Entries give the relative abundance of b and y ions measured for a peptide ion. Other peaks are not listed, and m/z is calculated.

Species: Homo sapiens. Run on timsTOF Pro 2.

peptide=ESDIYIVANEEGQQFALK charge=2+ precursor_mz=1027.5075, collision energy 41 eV
m/z: 1448.65 | height: 347 | id: b_13
m/z: 1446.76 | height: 190 | id: y_13
m/z: 1333.67 | height: 322 | id: y_12
m/z: 1320.60 | height: 74 | id: b_12
m/z: 1263.57 | height: 91 | id: b_11
m/z: 1234.61 | height: 421 | id: y_11
m/z: 1163.57 | height: 520 | id: y_10
m/z: 1134.53 | height: 198 | id: b_10
m/z: 1049.53 | height: 405 | id: y_9
m/z: 1005.49 | height: 999 | id: b_9
m/z: 920.48 | height: 503 | id: y_8
m/z: 891.45 | height: 380 | id: b_8
m/z: 820.41 | height: 479 | id: b_7
m/z: 791.44 | height: 198 | id: y_7
m/z: 734.42 | height: 173 | id: y_6
m/z: 721.34 | height: 627 | id: b_6
m/z: 608.26 | height: 892 | id: b_5
m/z: 606.36 | height: 495 | id: y_5
m/z: 478.30 | height: 281 | id: y_4
m/z: 445.19 | height: 479 | id: b_4
m/z: 332.11 | height: 429 | id: b_3
m/z: 331.23 | height: 826 | id: y_3
m/z: 260.20 | height: 850 | id: y_2

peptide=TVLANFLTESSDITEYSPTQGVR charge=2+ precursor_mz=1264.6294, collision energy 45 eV
m/z: 1539.73 | height: 677 | id: y_14
m/z: 1391.71 | height: 552 | id: b_13
m/z: 1365.66 | height: 624 | id: y_12
m/z: 1278.62 | height: 603 | id: b_12
m/z: 1137.55 | height: 198 | id: y_10
m/z: 1076.56 | height: 125 | id: b_10
m/z: 1036.51 | height: 416 | id: y_9
m/z: 989.53 | height: 468 | id: b_9
m/z: 907.46 | height: 874 | id: y_8
m/z: 860.49 | height: 260 | id: b_8
m/z: 759.44 | height: 572 | id: b_7
m/z: 744.40 | height: 614 | id: y_7
m/z: 657.37 | height: 416 | id: y_6
m/z: 646.36 | height: 624 | id: b_6
m/z: 499.29 | height: 999 | id: b_5
m/z: 331.21 | height: 458 | id: y_3

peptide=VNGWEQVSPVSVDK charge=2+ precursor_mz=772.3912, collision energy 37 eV
m/z: 1397.67 | height: 281 | id: b_13
m/z: 1282.64 | height: 842 | id: b_12
m/z: 1087.56 | height: 741 | id: y_10
m/z: 958.52 | height: 741 | id: y_9
m/z: 830.46 | height: 685 | id: y_8
m/z: 731.39 | height: 999 | id: y_7
m/z: 714.32 | height: 382 | id: b_6
m/z: 644.36 | height: 920 | id: y_6
m/z: 586.26 | height: 606 | id: b_5
m/z: 547.31 | height: 864 | id: y_5
m/z: 448.24 | height: 573 | id: y_4

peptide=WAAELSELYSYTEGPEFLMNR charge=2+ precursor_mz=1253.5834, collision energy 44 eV
m/z: 1414.65 | height: 416 | id: b_12
m/z: 1193.56 | height: 791 | id: y_10
m/z: 1092.51 | height: 333 | id: y_9
m/z: 1063.51 | height: 500 | id: b_9
m/z: 963.47 | height: 656 | id: y_8
m/z: 900.45 | height: 562 | id: b_8
m/z: 680.35 | height: 187 | id: y_5
m/z: 658.32 | height: 260 | id: b_6
m/z: 571.29 | height: 759 | id: b_5
m/z: 420.20 | height: 999 | id: y_3

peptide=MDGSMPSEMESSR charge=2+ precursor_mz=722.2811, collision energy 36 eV
m/z: 1312.51 | height: 297 | id: y_12
m/z: 1197.49 | height: 285 | id: y_11
m/z: 1053.43 | height: 478 | id: y_9
m/z: 922.39 | height: 999 | id: y_8
m/z: 835.30 | height: 188 | id: b_8
m/z: 825.34 | height: 67 | id: y_7
m/z: 738.31 | height: 339 | id: y_6
m/z: 609.27 | height: 260 | id: y_5
m/z: 478.23 | height: 266 | id: y_4
m/z: 391.13 | height: 394 | id: b_4
m/z: 349.18 | height: 388 | id: y_3
m/z: 304.10 | height: 533 | id: b_3
m/z: 247.07 | height: 297 | id: b_2

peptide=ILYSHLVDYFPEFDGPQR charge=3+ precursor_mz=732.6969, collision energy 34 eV
m/z: 1477.74 | height: 229 | id: b_12
m/z: 1469.67 | height: 212 | id: y_12
m/z: 1370.60 | height: 347 | id: y_11
m/z: 1251.64 | height: 85 | id: b_10
m/z: 1104.57 | height: 406 | id: b_9
m/z: 1092.51 | height: 237 | id: y_9
m/z: 985.46 | height: 508 | id: y_16++
m/z: 947.46 | height: 288 | id: b_16++
m/z: 945.44 | height: 847 | id: y_8
m/z: 941.51 | height: 508 | id: b_8
m/z: 848.39 | height: 931 | id: y_7
m/z: 826.48 | height: 474 | id: b_7
m/z: 727.41 | height: 500 | id: b_6
m/z: 719.35 | height: 999 | id: y_6
m/z: 614.33 | height: 279 | id: b_5
m/z: 572.28 | height: 863 | id: y_5
m/z: 552.79 | height: 85 | id: b_9++
m/z: 546.76 | height: 643 | id: y_9++
m/z: 473.22 | height: 889 | id: y_8++
m/z: 457.25 | height: 610 | id: y_4

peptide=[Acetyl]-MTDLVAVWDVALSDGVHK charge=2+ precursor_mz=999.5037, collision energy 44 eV
m/z: 1396.72 | height: 268 | id: y_13
m/z: 1325.68 | height: 244 | id: y_12
m/z: 1226.62 | height: 536 | id: y_11
m/z: 1172.57 | height: 999 | id: b_10
m/z: 958.47 | height: 585 | id: b_8
m/z: 925.51 | height: 219 | id: y_9
m/z: 826.44 | height: 695 | id: y_8
m/z: 673.32 | height: 767 | id: b_6
m/z: 642.32 | height: 646 | id: y_6
m/z: 602.29 | height: 487 | id: b_5
m/z: 555.29 | height: 439 | id: y_5
m/z: 503.22 | height: 695 | id: b_4
m/z: 440.26 | height: 731 | id: y_4
m/z: 390.13 | height: 816 | id: b_3

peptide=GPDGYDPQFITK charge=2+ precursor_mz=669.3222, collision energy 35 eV
m/z: 1183.56 | height: 614 | id: y_10
m/z: 1011.51 | height: 671 | id: y_8
m/z: 848.45 | height: 685 | id: y_7
m/z: 733.42 | height: 685 | id: y_6
m/z: 605.22 | height: 970 | id: b_6
m/z: 508.31 | height: 271 | id: y_4
m/z: 490.19 | height: 542 | id: b_5
m/z: 361.24 | height: 485 | id: y_3
m/z: 327.13 | height: 742 | id: b_4
m/z: 270.11 | height: 999 | id: b_3

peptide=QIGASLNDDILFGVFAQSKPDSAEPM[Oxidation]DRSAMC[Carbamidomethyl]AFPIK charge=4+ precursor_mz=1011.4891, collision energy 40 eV
m/z: 1051.55 | height: 999 | id: b_20++
m/z: 1024.50 | height: 513 | id: y_9
m/z: 937.46 | height: 486 | id: y_8
m/z: 834.88 | height: 416 | id: y_14++
m/z: 469.24 | height: 504 | id: y_8++

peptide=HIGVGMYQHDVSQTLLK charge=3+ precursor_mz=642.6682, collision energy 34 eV
m/z: 1324.61 | height: 176 | id: b_12
m/z: 1237.58 | height: 309 | id: b_11
m/z: 1040.57 | height: 309 | id: y_9
m/z: 903.51 | height: 551 | id: y_8
m/z: 894.97 | height: 353 | id: y_16++
m/z: 890.45 | height: 287 | id: b_16++
m/z: 886.42 | height: 419 | id: b_8
m/z: 838.43 | height: 448 | id: y_15++
m/z: 809.92 | height: 206 | id: y_14++
m/z: 788.49 | height: 617 | id: y_7
m/z: 760.38 | height: 478 | id: y_13++
m/z: 758.37 | height: 668 | id: b_7
m/z: 726.84 | height: 764 | id: b_13++
m/z: 689.42 | height: 521 | id: y_6
m/z: 662.81 | height: 999 | id: b_12++
m/z: 619.29 | height: 859 | id: b_11++
m/z: 602.39 | height: 485 | id: y_5
m/z: 595.30 | height: 279 | id: b_6
m/z: 569.76 | height: 742 | id: b_10++
m/z: 520.79 | height: 301 | id: y_9++
m/z: 464.26 | height: 206 | id: b_5
m/z: 407.24 | height: 330 | id: b_4
m/z: 251.15 | height: 301 | id: b_2

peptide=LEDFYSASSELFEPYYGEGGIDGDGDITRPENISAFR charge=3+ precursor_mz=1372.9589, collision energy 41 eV
m/z: 1681.78 | height: 856 | id: y_31++
m/z: 1518.66 | height: 143 | id: b_13
m/z: 1364.63 | height: 650 | id: y_25++
m/z: 1300.11 | height: 412 | id: y_24++
m/z: 1242.55 | height: 634 | id: b_11
m/z: 1170.05 | height: 904 | id: y_22++
m/z: 1129.47 | height: 143 | id: b_10
m/z: 1088.52 | height: 587 | id: y_21++
m/z: 824.41 | height: 999 | id: y_15++
m/z: 652.36 | height: 983 | id: y_11++
m/z: 505.23 | height: 682 | id: b_4
m/z: 322.19 | height: 840 | id: y_2

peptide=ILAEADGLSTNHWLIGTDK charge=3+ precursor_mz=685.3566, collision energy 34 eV
m/z: 1627.81 | height: 76 | id: y_15
m/z: 1384.72 | height: 153 | id: y_12
m/z: 1271.64 | height: 69 | id: y_11
m/z: 1184.61 | height: 198 | id: y_10
m/z: 1083.56 | height: 84 | id: y_9
m/z: 971.50 | height: 359 | id: b_10
m/z: 970.99 | height: 648 | id: y_18++
m/z: 969.52 | height: 366 | id: y_8
m/z: 914.45 | height: 191 | id: y_17++
m/z: 878.93 | height: 747 | id: y_16++
m/z: 832.46 | height: 381 | id: y_7
m/z: 814.41 | height: 389 | id: y_15++
m/z: 778.89 | height: 999 | id: y_14++
m/z: 761.39 | height: 618 | id: b_14++
m/z: 721.38 | height: 503 | id: y_13++
m/z: 692.86 | height: 374 | id: y_12++
m/z: 646.38 | height: 374 | id: y_6
m/z: 636.32 | height: 984 | id: y_11++
m/z: 592.81 | height: 496 | id: y_10++
m/z: 533.29 | height: 488 | id: y_5
m/z: 427.26 | height: 541 | id: b_4
m/z: 420.21 | height: 862 | id: y_4
m/z: 363.19 | height: 465 | id: y_3
m/z: 298.21 | height: 336 | id: b_3
m/z: 262.14 | height: 747 | id: y_2
m/z: 227.18 | height: 572 | id: b_2

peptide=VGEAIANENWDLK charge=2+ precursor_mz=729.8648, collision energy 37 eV
m/z: 1359.65 | height: 528 | id: y_12
m/z: 1199.53 | height: 551 | id: b_11
m/z: 1173.59 | height: 276 | id: y_10
m/z: 1102.55 | height: 643 | id: y_9
m/z: 989.47 | height: 448 | id: y_8
m/z: 918.43 | height: 850 | id: y_7
m/z: 804.39 | height: 873 | id: y_6
m/z: 784.38 | height: 253 | id: b_8
m/z: 675.35 | height: 999 | id: y_5
m/z: 655.34 | height: 390 | id: b_7
m/z: 561.30 | height: 815 | id: y_4
m/z: 357.18 | height: 230 | id: b_4
m/z: 286.14 | height: 620 | id: b_3

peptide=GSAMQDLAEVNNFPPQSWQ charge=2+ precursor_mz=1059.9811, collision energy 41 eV
m/z: 1377.61 | height: 478 | id: b_13
m/z: 1216.57 | height: 223 | id: y_10
m/z: 1117.51 | height: 595 | id: y_9
m/z: 1116.50 | height: 96 | id: b_11
m/z: 1003.46 | height: 680 | id: y_8
m/z: 1002.46 | height: 999 | id: b_10
m/z: 889.42 | height: 213 | id: y_7
m/z: 774.35 | height: 521 | id: b_8
m/z: 742.35 | height: 935 | id: y_6
m/z: 703.31 | height: 446 | id: b_7
m/z: 645.30 | height: 457 | id: y_5